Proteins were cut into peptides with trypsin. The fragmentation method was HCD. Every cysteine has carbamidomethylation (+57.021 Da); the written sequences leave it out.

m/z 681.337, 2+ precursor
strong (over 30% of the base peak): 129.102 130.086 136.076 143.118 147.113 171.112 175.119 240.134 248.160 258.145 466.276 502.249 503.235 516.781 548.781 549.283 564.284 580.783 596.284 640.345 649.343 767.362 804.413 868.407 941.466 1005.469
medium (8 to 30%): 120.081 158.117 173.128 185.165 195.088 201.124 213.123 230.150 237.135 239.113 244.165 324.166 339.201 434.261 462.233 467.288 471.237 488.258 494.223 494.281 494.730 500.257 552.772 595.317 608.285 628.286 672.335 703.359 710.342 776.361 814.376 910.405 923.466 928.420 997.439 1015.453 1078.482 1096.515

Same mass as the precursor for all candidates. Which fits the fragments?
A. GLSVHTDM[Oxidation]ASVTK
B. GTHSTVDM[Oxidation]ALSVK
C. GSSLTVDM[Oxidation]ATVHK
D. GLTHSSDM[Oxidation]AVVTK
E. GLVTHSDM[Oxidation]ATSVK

Candidate A, GLSVHTDM[Oxidation]ASVTK. Ion matches (b and y): 16 for A, 2 for B, 2 for C, 6 for D and 9 for E.

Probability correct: 99%
Ion assignments: 147.113 is y1 | 248.160 is y2 | 434.261 is y4 | 767.362 is y7 | 868.407 is y8 | 1005.469 is y9 | 503.235 is y9^2 | 552.772 is y10^2 | 596.284 is y11^2 | 171.112 is b2 | 258.145 is b3 | 595.317 is b6 | 710.342 is b7 | 928.420 is b9 | 1015.453 is b10 | 608.285 is b12^2 | 129.102 is y1-H2O | 130.086 is y1-NH3 | 703.359 is y7-CH4SO | 804.413 is y8-CH4SO | 941.466 is y9-CH4SO | 471.237 is y9-CH4SO^2 | 494.223 is y9-H2O^2 | 494.730 is y9-NH3^2 | 564.284 is y11-CH4SO^2 | 240.134 is b3-H2O | 339.201 is b4-H2O | 910.405 is b9-H2O | 997.439 is b10-H2O | 1096.515 is b11-H2O | 143.118 is a2 | 230.150 is a3 | 649.343 is parent-CH4SO^2 | 672.335 is parent-H2O^2 | 173.128 is internal LS-CO | 201.124 is internal LS | 237.135 is internal VH | 239.113 is internal HT | 324.166 is internal SVH